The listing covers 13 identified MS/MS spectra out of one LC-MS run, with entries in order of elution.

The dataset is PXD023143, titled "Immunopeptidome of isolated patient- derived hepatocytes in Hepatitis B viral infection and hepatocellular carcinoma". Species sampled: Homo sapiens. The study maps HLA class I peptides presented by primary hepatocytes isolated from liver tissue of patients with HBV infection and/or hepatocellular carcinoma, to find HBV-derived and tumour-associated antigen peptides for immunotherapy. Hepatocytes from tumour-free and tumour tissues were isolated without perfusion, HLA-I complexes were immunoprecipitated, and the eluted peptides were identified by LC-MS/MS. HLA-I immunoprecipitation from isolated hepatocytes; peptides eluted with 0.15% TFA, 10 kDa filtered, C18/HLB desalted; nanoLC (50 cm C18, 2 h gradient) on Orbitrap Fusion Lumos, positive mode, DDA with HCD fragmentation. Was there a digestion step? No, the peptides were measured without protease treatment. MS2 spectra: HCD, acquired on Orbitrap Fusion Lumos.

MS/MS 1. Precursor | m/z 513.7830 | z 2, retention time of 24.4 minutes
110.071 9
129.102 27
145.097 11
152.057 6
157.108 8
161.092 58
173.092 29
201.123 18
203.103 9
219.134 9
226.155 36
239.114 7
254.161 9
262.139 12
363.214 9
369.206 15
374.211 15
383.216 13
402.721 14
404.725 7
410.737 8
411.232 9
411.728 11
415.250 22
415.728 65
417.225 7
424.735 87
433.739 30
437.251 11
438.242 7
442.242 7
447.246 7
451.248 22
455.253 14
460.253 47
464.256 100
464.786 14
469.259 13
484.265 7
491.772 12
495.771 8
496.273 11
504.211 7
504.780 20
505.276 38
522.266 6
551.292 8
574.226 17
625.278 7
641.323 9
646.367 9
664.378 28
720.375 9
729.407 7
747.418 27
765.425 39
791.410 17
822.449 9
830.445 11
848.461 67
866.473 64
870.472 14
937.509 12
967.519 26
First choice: KPHTSLTTAA
Assignment confidence: 99%
Fragment assignments:
  161.092 y2
  262.139 y3
  226.155 b2
  363.214 b3
  551.292 b5
  664.378 b6
  765.425 b7
  383.216 b7 2+
  866.473 b8
  433.739 b8 2+
  937.509 b9
  469.259 b9 2+
  646.367 b6-H2O
  747.418 b7-H2O
  374.211 b7-H2O 2+
  848.461 b8-H2O
  424.735 b8-H2O 2+
  460.253 b9-H2O 2+
  504.780 prec-H2O 2+
  145.097 internal TA-CO
  173.092 internal TA
  201.123 internal SL
  203.103 internal TT
  239.114 internal HT
  110.071 imm. H

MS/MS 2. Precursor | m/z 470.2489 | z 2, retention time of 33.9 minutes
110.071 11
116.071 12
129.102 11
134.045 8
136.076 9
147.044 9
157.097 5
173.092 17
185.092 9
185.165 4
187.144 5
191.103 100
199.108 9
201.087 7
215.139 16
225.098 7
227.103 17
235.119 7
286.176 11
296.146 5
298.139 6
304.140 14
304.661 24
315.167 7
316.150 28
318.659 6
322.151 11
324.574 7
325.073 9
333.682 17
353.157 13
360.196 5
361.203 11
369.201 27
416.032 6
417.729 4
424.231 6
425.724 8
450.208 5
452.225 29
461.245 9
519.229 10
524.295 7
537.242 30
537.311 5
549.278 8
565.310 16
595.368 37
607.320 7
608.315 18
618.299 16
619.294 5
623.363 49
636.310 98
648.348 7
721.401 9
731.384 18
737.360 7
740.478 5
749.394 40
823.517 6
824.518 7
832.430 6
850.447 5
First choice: SPHSQVLTA
Assignment confidence: 98%
Fragment assignments:
  191.103 y2
  185.092 b2
  322.151 b3
  537.242 b5
  636.310 b6
  318.659 b6 2+
  749.394 b7
  850.447 b8
  425.724 b8 2+
  173.092 y2-H2O
  286.176 y3-H2O
  369.201 y7-H2O 2+
  417.729 y8-H2O 2+
  304.140 b3-H2O
  519.229 b5-H2O
  618.299 b6-H2O
  731.384 b7-H2O
  832.430 b8-H2O
  157.097 a2
  608.315 a6
  721.401 a7
  461.245 prec-H2O 2+
  187.144 internal LT-CO
  215.139 internal LT
  225.098 internal HS
  235.119 internal PH
  315.167 internal SQV
  353.157 internal HSQ
  450.208 internal PHSQ
  452.225 internal HSQV
  549.278 internal PHSQV
  110.071 imm. H

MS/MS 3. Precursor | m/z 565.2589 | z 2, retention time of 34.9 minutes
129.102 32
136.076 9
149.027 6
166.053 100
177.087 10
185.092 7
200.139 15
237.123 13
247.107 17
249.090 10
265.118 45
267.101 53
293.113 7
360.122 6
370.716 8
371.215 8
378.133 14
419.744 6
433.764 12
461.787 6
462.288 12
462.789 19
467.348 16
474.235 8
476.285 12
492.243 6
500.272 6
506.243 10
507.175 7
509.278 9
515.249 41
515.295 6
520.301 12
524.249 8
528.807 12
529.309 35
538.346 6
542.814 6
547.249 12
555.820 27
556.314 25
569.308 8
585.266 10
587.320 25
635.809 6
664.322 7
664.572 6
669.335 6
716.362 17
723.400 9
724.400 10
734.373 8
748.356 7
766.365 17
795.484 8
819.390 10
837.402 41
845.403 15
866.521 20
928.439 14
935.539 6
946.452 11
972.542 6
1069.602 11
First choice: EYAKIEETM(+15.99)
Assignment confidence: 99%
Fragment assignments:
  166.053 y1
  267.101 y2
  766.365 y6
  837.402 y7
  293.113 b2
  492.243 b4
  734.373 b6
  249.090 y2-H2O
  378.133 y3-H2O
  507.175 y4-H2O
  748.356 y6-H2O
  819.390 y7-H2O
  474.235 b4-H2O
  587.320 b5-H2O
  716.362 b6-H2O
  845.403 b7-H2O
  946.452 b8-H2O
  265.118 a2
  200.139 internal AK
  476.285 internal YAKI
  500.272 internal KIEE
  136.076 imm. Y

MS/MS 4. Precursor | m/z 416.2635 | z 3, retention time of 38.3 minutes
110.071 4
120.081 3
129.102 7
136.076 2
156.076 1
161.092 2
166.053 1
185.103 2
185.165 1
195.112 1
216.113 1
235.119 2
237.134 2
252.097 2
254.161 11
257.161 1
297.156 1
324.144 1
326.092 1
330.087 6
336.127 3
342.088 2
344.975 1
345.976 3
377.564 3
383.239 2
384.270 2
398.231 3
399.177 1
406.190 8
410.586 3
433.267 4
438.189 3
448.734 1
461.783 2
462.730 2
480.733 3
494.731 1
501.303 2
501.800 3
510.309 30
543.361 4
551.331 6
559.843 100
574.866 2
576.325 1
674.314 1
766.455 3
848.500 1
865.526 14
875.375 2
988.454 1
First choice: KPRPPQGLVRV
Assignment confidence: 90%
Fragment assignments:
  543.361 y5
  865.526 y8
  433.267 y8 2+
  559.843 y10 2+
  257.161 y2-NH3
  848.500 y8-NH3
  551.331 y10-NH3 2+
  410.586 prec-NH3 3+
  195.112 internal PP
  254.161 internal PR
  576.325 internal PRPPQ

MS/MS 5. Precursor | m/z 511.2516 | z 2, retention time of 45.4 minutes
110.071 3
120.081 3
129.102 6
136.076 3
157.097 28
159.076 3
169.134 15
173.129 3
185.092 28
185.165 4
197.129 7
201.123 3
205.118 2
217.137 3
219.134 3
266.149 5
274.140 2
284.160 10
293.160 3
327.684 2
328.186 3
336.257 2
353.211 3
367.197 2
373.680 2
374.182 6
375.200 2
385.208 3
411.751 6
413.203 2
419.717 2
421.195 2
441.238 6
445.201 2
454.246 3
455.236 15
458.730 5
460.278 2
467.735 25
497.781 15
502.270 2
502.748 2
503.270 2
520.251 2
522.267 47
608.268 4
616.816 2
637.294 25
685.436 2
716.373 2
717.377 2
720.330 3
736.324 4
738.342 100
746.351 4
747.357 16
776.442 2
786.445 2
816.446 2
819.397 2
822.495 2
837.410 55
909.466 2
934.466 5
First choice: SPVTDFREA
Assignment confidence: 99%
Fragment assignments:
  375.200 y3
  522.267 y4
  637.294 y5
  738.342 y6
  837.410 y7
  934.466 y8
  467.735 y8 2+
  185.092 b2
  284.160 b3
  385.208 b4
  720.330 y6-H2O
  819.397 y7-H2O
  458.730 y8-H2O 2+
  266.149 b3-H2O
  367.197 b4-H2O
  157.097 a2
  169.134 internal PV-CO
  173.129 internal VT-CO
  197.129 internal PV
  201.123 internal VT
  413.203 internal PVTD
  520.251 internal TDFR
  716.373 internal PVTDFR
  120.081 imm. F

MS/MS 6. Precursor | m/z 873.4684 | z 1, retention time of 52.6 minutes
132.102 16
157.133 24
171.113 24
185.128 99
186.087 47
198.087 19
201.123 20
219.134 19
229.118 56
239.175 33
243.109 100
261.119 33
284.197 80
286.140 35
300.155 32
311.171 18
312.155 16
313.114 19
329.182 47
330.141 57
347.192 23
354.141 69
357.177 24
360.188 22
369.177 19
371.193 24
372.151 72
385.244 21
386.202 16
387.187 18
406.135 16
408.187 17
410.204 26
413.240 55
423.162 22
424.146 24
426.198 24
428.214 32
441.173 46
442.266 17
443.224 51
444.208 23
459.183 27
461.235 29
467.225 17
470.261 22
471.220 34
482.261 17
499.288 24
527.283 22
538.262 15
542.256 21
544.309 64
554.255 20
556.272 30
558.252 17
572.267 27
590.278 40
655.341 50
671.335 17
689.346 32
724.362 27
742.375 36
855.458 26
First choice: LAVEGGQSL
Assignment confidence: 99%
Fragment assignments:
  132.102 y1
  219.134 y2
  347.192 y3
  461.235 y5
  590.278 y6
  689.346 y7
  185.128 b2
  284.197 b3
  413.240 b4
  470.261 b5
  527.283 b6
  655.341 b7
  742.375 b8
  201.123 y2-H2O
  329.182 y3-H2O
  386.202 y4-H2O
  387.187 y4-NH3
  443.224 y5-H2O
  444.208 y5-NH3
  572.267 y6-H2O
  671.335 y7-H2O
  724.362 b8-H2O
  157.133 a2
  385.244 a4
  442.266 a5
  499.288 a6
  855.458 prec-H2O
  243.109 internal GGQ
  286.140 internal VEG
  300.155 internal AVE
  330.141 internal GGQS
  357.177 internal AVEG
  372.151 internal EGGQ

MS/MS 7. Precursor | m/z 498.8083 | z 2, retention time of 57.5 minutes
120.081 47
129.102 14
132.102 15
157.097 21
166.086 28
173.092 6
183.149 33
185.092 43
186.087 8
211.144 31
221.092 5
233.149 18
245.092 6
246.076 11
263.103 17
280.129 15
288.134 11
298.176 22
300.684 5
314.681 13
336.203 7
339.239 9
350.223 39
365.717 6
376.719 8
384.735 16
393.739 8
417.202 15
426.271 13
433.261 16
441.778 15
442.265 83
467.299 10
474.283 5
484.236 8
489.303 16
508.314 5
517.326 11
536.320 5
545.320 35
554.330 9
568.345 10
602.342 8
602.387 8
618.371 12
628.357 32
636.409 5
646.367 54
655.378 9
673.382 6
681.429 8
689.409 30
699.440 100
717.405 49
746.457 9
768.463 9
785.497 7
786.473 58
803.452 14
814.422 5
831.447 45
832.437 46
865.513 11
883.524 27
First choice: LPSPLKQTI
Assignment confidence: 99%
Fragment assignments:
  132.102 y1
  233.149 y2
  489.303 y4
  602.387 y5
  699.440 y6
  350.223 y6 2+
  786.473 y7
  393.739 y7 2+
  883.524 y8
  442.265 y8 2+
  211.144 b2
  298.176 b3
  508.314 b5
  636.409 b6
  865.513 b8
  433.261 b8 2+
  681.429 y6-H2O
  768.463 y7-H2O
  384.735 y7-H2O 2+
  746.457 b7-H2O
  183.149 a2
  157.097 internal PS-CO
  185.092 internal PS
  339.239 internal PLK
  426.271 internal SPLK
  467.299 internal PLKQ
  568.345 internal PLKQT
Looks chimeric with: RFIGATANF, 2+, precursor 498.77. Ions: y1 166.086, y2 280.129, b4 474.283, b5 545.320, b6 646.367, b7 717.405, b8 831.447

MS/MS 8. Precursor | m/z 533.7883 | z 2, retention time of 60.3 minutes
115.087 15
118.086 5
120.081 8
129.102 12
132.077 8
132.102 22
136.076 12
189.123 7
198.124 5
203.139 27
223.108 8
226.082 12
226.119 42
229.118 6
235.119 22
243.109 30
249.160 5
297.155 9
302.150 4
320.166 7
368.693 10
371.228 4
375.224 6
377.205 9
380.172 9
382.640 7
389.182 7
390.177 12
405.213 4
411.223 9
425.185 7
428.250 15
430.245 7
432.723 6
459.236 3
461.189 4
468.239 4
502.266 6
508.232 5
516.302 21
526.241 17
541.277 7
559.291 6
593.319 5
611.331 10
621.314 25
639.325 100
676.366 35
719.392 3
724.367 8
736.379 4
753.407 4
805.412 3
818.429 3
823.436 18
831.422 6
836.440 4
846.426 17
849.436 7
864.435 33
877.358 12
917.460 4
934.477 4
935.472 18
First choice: HPYQLPQAL
Assignment confidence: 99%
Fragment assignments:
  132.102 y1
  203.139 y2
  428.250 y4
  235.119 b2
  526.241 b4
  639.325 b5
  320.166 b5 2+
  736.379 b6
  368.693 b6 2+
  864.435 b7
  432.723 b7 2+
  935.472 b8
  468.239 b8 2+
  411.223 y4-NH3
  380.172 b3-H2O
  508.232 b4-H2O
  621.314 b5-H2O
  846.426 b7-H2O
  917.460 b8-H2O
  459.236 b8-H2O 2+
  611.331 a5
  836.440 a7
  198.124 internal PQ-CO
  226.119 internal PQ
  297.155 internal PQA
  389.182 internal PYQ
  405.213 internal YQL
  502.266 internal PYQL
  136.076 imm. Y
Looks chimeric with: NQFPGFKEV, 2+, precursor 533.27. Ions: y1 118.086, b2 243.109, y3 375.224, b3 390.177, y6 676.366, y7 823.436

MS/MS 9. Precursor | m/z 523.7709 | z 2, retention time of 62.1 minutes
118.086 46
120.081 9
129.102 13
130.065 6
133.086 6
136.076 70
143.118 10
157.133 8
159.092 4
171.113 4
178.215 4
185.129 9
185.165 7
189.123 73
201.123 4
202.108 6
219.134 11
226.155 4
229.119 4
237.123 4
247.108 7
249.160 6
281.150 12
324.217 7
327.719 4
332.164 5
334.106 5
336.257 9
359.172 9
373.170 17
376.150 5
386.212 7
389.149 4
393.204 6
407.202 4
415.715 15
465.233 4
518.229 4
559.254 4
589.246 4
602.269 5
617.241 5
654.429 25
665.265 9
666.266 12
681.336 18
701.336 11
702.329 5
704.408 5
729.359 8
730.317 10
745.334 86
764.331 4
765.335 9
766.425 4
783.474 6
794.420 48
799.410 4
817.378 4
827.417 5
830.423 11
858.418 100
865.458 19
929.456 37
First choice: KPM(+15.99)EGWIAV
Assignment confidence: 99%
Fragment assignments:
  118.086 y1
  189.123 y2
  226.155 b2
  559.254 b5
  745.334 b6
  373.170 b6 2+
  858.418 b7
  929.456 b8
  465.233 b8 2+
  171.113 y2-H2O
  681.336 b6-CH4SO
  794.420 b7-CH4SO
  865.458 b8-CH4SO
  830.423 a7
  157.133 internal IA-CO
  185.129 internal IA
  334.106 internal M(+15.99)EG
  617.241 internal PM(+15.99)EGW
  159.092 imm. W

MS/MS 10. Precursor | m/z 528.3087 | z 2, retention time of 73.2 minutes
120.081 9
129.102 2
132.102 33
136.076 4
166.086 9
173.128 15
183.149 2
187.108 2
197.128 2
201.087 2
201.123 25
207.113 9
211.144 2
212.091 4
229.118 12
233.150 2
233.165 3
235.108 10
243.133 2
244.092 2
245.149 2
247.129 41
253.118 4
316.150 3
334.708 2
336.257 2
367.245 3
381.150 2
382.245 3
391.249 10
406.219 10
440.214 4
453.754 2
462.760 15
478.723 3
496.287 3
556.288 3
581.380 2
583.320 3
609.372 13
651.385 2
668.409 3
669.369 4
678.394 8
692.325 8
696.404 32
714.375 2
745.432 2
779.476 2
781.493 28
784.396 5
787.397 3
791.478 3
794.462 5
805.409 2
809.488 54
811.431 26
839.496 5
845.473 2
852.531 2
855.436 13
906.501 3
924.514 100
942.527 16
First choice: LPRLESLDI
Assignment confidence: 99%
Fragment assignments:
  132.102 y1
  247.129 y2
  845.473 y7
  942.527 y8
  211.144 b2
  367.245 b3
  609.372 b5
  696.404 b6
  809.488 b7
  924.514 b8
  462.760 b8 2+
  229.118 y2-H2O
  678.394 b6-H2O
  791.478 b7-H2O
  906.501 b8-H2O
  453.754 b8-H2O 2+
  183.149 a2
  581.380 a5
  668.409 a6
  781.493 a7
  173.128 internal SL-CO
  201.123 internal SL
  243.133 internal LE
  316.150 internal SLD
  496.287 internal PRLE
  583.320 internal PRLES

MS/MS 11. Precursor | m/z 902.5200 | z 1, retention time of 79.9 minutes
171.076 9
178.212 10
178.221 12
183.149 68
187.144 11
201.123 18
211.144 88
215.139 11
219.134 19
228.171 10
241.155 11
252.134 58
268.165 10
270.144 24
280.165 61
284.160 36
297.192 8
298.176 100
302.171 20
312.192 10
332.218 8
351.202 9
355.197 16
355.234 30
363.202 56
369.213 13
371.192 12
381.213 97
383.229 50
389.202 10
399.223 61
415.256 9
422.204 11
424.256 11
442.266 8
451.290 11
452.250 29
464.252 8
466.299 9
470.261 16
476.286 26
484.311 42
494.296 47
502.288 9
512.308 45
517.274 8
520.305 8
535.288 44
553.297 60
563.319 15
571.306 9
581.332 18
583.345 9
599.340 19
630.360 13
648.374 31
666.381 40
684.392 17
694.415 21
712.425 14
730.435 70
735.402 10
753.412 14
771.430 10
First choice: ATPLSTLSL
Assignment confidence: 99%
Fragment assignments:
  219.134 y2
  332.218 y3
  730.435 y7
  270.144 b3
  383.229 b4
  470.261 b5
  571.306 b6
  684.392 b7
  771.430 b8
  201.123 y2-H2O
  415.256 y4-H2O
  502.288 y5-H2O
  712.425 y7-H2O
  452.250 b5-H2O
  553.297 b6-H2O
  666.381 b7-H2O
  753.412 b8-H2O
  355.234 a4
  442.266 a5
  280.165 internal PLS-H2O
  284.160 internal LST-H2O
  298.176 internal PLS
  302.171 internal LST
  312.192 internal TPL
  389.202 internal STLS
  399.223 internal TPLS
  512.308 internal PLSTL
  599.340 internal PLSTLS

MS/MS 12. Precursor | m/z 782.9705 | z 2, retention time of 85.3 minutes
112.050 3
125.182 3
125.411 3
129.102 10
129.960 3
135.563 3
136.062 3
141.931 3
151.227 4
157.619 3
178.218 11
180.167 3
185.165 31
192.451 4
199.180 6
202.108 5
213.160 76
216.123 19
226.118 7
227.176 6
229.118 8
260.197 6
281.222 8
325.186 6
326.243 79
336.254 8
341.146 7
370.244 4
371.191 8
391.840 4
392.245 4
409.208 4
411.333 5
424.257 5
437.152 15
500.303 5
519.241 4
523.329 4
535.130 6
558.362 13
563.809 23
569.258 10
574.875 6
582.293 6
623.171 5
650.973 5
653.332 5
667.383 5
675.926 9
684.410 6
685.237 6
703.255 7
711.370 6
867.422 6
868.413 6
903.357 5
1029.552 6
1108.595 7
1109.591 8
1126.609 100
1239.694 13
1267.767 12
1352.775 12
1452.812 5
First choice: IVLLPNEIDGLQKL
Assignment confidence: 90%
Fragment assignments:
  260.197 y2
  558.362 y5
  1029.552 y9
  1126.609 y10
  563.809 y10 2+
  1239.694 y11
  1352.775 y12
  213.160 b2
  326.243 b3
  370.244 y3-H2O
  1108.595 y10-H2O
  1109.591 y10-NH3
  185.165 a2
  199.180 internal LL-CO
  227.176 internal LL
  229.118 internal ID
  325.186 internal LPN
  341.146 internal PNE
  569.258 internal PNEID

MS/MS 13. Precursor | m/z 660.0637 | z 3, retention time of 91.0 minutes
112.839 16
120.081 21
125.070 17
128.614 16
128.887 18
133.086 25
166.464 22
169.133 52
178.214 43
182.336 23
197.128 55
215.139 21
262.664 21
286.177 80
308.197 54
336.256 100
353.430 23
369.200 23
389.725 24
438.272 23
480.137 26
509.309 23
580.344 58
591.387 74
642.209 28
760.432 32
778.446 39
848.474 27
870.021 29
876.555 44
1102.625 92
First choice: APAVAVAPTPVQPPIIVAPVA
Assignment confidence: 90%
Fragment assignments:
  286.177 y3
  876.555 y9
  509.309 b6
  580.344 b7
  778.446 b9
  1102.625 b12
  760.432 b9-H2O
  308.197 internal PPI
  438.272 internal PAVAV
  591.387 internal PPIIVA